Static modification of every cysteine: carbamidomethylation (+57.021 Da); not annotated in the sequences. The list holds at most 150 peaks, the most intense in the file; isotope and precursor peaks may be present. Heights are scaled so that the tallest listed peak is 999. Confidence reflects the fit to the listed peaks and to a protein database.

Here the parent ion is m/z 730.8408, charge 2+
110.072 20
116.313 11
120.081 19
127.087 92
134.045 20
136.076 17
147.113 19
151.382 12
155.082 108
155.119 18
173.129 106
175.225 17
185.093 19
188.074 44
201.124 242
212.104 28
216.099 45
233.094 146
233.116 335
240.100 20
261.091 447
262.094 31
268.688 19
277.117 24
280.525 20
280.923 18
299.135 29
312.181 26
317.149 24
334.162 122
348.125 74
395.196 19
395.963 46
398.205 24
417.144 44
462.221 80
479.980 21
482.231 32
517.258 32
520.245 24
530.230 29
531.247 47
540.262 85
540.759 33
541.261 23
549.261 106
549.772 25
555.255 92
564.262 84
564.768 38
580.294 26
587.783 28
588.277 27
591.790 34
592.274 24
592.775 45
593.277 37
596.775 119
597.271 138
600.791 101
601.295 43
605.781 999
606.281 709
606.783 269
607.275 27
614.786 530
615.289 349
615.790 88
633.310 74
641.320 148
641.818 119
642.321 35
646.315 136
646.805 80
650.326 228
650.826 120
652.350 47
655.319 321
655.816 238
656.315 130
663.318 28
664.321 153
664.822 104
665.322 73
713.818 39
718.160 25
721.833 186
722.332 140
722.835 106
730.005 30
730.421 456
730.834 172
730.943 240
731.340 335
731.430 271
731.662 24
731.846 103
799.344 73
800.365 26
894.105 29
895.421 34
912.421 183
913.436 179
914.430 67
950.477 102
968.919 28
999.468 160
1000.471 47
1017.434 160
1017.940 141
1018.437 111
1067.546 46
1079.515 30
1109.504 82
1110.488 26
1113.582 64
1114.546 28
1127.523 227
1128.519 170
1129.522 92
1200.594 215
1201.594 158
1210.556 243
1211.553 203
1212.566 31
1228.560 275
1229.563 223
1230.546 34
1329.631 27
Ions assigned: 605.781 -> b11-H2O^2 | 606.281 -> b11-H2O^2+i | 614.786 -> b11^2 | 261.091 -> b2 | 615.289 -> b11^2+i | 233.116 -> y2 | 655.319 -> b12-H2O^2 | 1228.560 -> b11 | 606.783 -> b11-H2O^2+2i | 1210.556 -> b11-H2O | 201.124 -> internal SI | 655.816 -> b12-H2O^2+i | 1127.523 -> b10 | 1229.563 -> b11+i | 1200.594 -> y11 | 1211.553 -> b11-H2O+i | 721.833 -> prec-H2O^2 | 912.421 -> b8 | 913.436 -> y8 | 1128.519 -> b10+i | 999.468 -> b9 | 1201.594 -> y11+i | 664.321 -> b12^2 | 233.094 -> a2 | 722.332 -> prec-H2O^2+i | 656.315 -> b12-H2O^2+2i | 334.162 -> y3 | 173.129 -> internal SI-CO | 549.261 -> y5 | 722.835 -> prec-H2O^2+2i | 664.822 -> b12^2+i | 600.791 -> y11^2 | 1129.522 -> b10+2i | 555.255 -> b10-H2O^2 | 615.790 -> b11^2+2i | 564.262 -> b10^2 | 1109.504 -> b10-H2O | 462.221 -> y4 | 348.125 -> b3 | 665.322 -> b12^2+2i | 799.344 -> b7 | 531.247 -> y5-H2O | 1000.471 -> b9+i | 216.099 -> internal SQ | 417.144 -> b4-H2O | 601.295 -> y11^2+i | 564.768 -> b10^2+i | 895.421 -> y8-H2O | 591.790 -> y11-H2O^2 | 262.094 -> b2+i | 1212.566 -> b11-H2O+2i | 299.135 -> internal SQT-H2O | 530.230 -> b5-H2O | 1329.631 -> y12 | 1110.488 -> b10-NH3 | 317.149 -> internal SQT | 592.274 -> y11-NH3^2 | 110.072 -> immonium H | 134.045 -> y1
Possible identities: {"MESSINHISQTVD": 0.99}
PTMs: none | Calculated monoisotopic mass: 1459.6613 Da | Error: +3.9 ppm | Bonds covered: 10 of 12 | Precursor neutral mass: 1459.667 Da | Order not fixed by the main ion series: S4-I5, N6-H7

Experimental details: Source species: Homo sapiens. Fragmentation | HCD.